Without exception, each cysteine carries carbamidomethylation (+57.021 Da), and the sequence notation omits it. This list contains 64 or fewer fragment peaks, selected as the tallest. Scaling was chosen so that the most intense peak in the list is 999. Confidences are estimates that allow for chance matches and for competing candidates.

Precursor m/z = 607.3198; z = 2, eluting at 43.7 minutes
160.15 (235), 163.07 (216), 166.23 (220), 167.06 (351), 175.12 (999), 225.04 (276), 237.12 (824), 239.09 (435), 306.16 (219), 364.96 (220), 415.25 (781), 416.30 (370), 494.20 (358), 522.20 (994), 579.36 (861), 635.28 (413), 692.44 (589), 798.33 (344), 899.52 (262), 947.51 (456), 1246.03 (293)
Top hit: [Gln->pyro-Glu]-QGSEHLYLKR
P(correct): 99%
Alternatives: -
Modifications: cyclisation to pyroglutamate on the N-terminus | Chemical formula: C54H84N16O16 | Calculated mass: 1212.6251 Da | Share of listed intensity explained: 59% | Bonds covered: 5 of 9 | Neutral mass: 1212.625 Da | Residues whose order the peaks leave open: Q1-E4, L8-K9
Assignments: {"y1": 175.12, "y6²⁺": 415.25, "y3": 416.30, "a5": 494.20, "b5": 522.20, "y4": 579.36, "b6": 635.28, "y5": 692.44, "b7": 798.33}

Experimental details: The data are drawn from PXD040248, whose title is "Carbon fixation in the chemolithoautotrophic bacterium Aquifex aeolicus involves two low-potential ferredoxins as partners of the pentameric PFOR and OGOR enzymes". The sample material stems from Aquifex aeolicus. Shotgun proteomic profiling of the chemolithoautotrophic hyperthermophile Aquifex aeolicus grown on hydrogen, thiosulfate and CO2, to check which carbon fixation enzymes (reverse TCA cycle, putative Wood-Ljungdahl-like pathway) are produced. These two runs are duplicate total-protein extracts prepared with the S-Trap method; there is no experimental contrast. Experimental condition: strain: VF5; material: cells; medium: SME mineral medium with H2/CO2 and thiosulfate; time: late exponential phase; extract: soluble fraction. Digestion was done with trypsin. The spectra come from Q Exactive, and fragmentation was by HCD.